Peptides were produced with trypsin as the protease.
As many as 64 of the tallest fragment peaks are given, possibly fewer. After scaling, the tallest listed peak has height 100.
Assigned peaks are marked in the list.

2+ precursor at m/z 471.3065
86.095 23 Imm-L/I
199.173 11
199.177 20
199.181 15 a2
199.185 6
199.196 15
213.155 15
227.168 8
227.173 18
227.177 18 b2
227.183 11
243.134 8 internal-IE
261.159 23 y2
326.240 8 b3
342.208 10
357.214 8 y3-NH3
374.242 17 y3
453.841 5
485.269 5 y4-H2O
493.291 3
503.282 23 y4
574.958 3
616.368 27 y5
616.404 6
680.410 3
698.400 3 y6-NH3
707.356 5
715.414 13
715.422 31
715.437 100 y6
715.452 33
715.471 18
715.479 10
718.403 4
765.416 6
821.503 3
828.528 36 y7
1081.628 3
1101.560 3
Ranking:
- ILVIELNK, 0.99
Mods: none | Theoretical neutral mass: 940.5957 Da | Backbone bonds with an ion: 6 of 7 | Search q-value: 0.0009 | Neutral mass: 940.598 Da | Order taken from the database: N7-K8